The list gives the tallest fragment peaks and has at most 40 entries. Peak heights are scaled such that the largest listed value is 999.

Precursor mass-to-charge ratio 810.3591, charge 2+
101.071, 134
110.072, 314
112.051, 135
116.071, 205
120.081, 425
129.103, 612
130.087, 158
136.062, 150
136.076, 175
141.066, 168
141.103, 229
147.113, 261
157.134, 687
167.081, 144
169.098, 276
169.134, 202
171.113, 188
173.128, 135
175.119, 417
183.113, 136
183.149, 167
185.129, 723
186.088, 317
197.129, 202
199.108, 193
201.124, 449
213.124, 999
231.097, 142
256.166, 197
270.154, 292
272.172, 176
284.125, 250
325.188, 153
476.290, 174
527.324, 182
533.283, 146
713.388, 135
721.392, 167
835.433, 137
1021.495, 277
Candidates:
1. ALANMGENGSTFS[+79.9663]LK (prob. 65%)
2. ALANMGENGS[+79.9663]TFSLK (prob. 15%)
3. ALANMGENGST[+79.9663]FSLK (prob. 15%)
Positional isomers that this scan does not fully resolve.
Measured neutral mass: 1618.704 Da
Ion assignments, assuming the first: 147.113 (y1) | 185.129 (b2) | 256.166 (b3) | 129.103 (y1-H2O) | 130.087 (y1-NH3) | 476.290 (y4-H3PO4) | 721.392 (y7-H3PO4) | 835.433 (y8-H3PO4) | 1021.495 (y10-H3PO4) | 157.134 (a2) | 120.081 (immonium F)

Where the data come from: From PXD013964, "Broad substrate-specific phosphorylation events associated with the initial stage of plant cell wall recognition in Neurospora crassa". In terms of species, the sample is from Neurospora crassa. The sample: strain: FGSC 2489; genotype: wild type; medium: Vogel's salts, pre-grown on 2% sucrose; treatment: no carbon; time: 1 hour; extract: IMAC phosphopeptide enrichment. Run on Q Exactive.